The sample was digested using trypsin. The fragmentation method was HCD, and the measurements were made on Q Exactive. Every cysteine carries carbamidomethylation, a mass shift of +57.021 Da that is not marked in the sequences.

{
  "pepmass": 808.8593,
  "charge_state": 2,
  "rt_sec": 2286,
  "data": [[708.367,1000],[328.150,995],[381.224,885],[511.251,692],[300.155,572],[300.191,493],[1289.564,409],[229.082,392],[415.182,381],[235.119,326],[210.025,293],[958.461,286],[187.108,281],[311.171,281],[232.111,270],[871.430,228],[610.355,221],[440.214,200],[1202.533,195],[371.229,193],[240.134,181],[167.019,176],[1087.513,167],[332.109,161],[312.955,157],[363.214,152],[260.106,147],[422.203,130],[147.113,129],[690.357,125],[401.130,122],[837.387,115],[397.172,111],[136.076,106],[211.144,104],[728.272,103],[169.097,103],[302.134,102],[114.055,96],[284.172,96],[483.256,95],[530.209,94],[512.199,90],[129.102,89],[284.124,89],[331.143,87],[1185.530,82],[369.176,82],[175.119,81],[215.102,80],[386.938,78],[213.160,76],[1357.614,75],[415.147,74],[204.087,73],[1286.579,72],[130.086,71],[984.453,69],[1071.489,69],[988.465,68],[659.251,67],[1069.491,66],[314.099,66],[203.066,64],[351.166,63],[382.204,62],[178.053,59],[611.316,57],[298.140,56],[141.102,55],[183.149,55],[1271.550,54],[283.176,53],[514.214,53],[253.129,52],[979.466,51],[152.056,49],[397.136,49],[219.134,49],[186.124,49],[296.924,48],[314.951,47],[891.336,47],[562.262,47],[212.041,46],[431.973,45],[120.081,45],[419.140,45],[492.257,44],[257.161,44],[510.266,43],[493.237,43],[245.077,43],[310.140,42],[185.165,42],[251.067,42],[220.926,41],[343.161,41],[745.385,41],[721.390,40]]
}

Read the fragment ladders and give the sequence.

The precursor ion at m/z 808.8593 carries charge 2+, so its neutral mass is 1615.704 Da.

We read the y series from the C-terminus, starting from water plus a proton (19.018):
y1 147.113: +128.095 = K
y2 284.172: +137.059 = H
y3 381.224: +97.052 = P
y4 510.266: +129.042 = E
y5 611.316: +101.050 = T
y6 708.367: +97.051 = P
y7 871.430: +163.063 = Y
y8 958.461: +87.031 = S
y9 1087.513: +129.052 = E
y10 1202.533: +115.020 = D
y11 1289.564: +87.031 = S
Remaining mass between the last y ion and MH+: 327.15 = a gap, not read here

For the b series, read from the N-terminus and start from a proton (1.007):
b1 114.055: +113.048 = A with the terminal +42.01
b2 229.082: +115.027 = D
b3 328.150: +99.068 = V
b4 415.182: +87.032 = S
b5 530.209: +115.027 = D
b6 659.251: +129.042 = E

Peptide matched to the spectrum: (ac)-ADVSDESYPTEPHK, computed mass 1615.700 Da.

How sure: very high, 99%
Annotated peaks: 708.37 is y6, 328.15 is b3, 381.22 is y3, 300.16 is a3, 1289.56 is y11, 229.08 is b2, 415.18 is b4, 235.12 is internal PH, 958.46 is y8, 187.11 is internal VS, 871.43 is y7, 1202.53 is y10, 1087.51 is y9, 332.11 is internal SDE, 363.21 is y3-H2O, 147.11 is y1, 690.36 is y6-H2O, 397.17 is b4-H2O, 136.08 is imm Y, 728.27 is b7-H2O, 169.10 is internal VS-H2O, 302.13 is internal DVS, 114.06 is b1, 284.17 is y2, 530.21 is b5, 512.20 is b5-H2O, 129.10 is y1-H2O, 284.12 is internal DVS-H2O, 215.10 is internal DV, 130.09 is y1-NH3, 659.25 is b6, 1069.49 is y9-H2O, 314.10 is internal SDE-H2O, 203.07 is internal SD, 611.32 is y5, 1271.55 is y11-H2O, 891.34 is b8-H2O, 562.26 is internal PTEPH, 419.14 is internal SDES, 492.26 is y4-H2O, 510.27 is y4, 493.24 is y4-NH3, 245.08 is internal DE, 310.14 is b3-H2O